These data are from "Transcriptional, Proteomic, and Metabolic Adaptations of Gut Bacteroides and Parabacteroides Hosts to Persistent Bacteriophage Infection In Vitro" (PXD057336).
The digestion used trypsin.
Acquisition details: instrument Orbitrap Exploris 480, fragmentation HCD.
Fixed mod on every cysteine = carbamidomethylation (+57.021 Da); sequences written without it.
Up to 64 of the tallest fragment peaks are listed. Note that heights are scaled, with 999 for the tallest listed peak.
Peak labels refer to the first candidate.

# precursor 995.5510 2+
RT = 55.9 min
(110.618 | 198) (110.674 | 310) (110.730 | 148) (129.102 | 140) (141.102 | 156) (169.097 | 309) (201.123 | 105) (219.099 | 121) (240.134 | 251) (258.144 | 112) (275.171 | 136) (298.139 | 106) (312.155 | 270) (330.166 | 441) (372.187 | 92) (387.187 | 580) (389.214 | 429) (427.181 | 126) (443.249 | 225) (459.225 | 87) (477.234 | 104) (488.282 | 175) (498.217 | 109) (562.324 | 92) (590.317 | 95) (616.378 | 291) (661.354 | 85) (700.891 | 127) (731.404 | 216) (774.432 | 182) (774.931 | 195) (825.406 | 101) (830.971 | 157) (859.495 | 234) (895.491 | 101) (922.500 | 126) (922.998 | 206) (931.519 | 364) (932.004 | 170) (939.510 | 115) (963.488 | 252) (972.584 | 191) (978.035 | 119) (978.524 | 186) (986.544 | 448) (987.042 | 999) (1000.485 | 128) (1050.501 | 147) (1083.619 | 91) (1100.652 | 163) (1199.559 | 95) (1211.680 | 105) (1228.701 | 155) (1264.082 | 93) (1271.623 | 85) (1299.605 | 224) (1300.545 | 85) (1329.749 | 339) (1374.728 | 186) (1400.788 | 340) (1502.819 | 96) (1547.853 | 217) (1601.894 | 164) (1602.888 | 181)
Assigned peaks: 129.10 = y1-H2O+ | 201.12 = b2+ | 258.14 = y2-NH3+ | 275.17 = y2+ | 312.16 = b3-H2O+ | 330.17 = b3+ | 372.19 = y3-NH3+ | 389.21 = y3+ | 443.25 = b4+ | 477.23 = int SELF | 488.28 = y4+ | 562.32 = a5+ | 590.32 = b5+ | 616.38 = y5+ | 661.35 = b6+ | 700.89 = y12++ | 731.40 = y6+ | 774.43 = y13++ | 774.93 = y13++ 13C | 830.97 = y14++ | 859.50 = y7+ | 895.49 = y15++ | 922.50 = b16++ | 923.00 = b16++ 13C | 972.58 = y8+ | 986.54 = p-H2O++ | 987.04 = p-NH3++ | 1083.62 = y9-NH3+ | 1100.65 = y9+ | 1211.68 = y10-NH3+ | 1228.70 = y10+ | 1329.75 = y11+ | 1374.73 = b12+ | 1400.79 = y12+ | 1502.82 = b13+ | 1547.85 = y13+ | 1601.89 = b14+ | 1602.89 = b14+ 13C
Possible peptides:
  LSELFATQQLKDKVNQK (very strong)
Elemental formula: C88H148N24O28; Calculated monoisotopic mass: 1989.0895 Da; Share of listed intensity explained: 63%; Bonds covered: 15 of 16; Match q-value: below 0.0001; Neutral mass: 1989.087 Da; Stretches of unproven order: L1-S2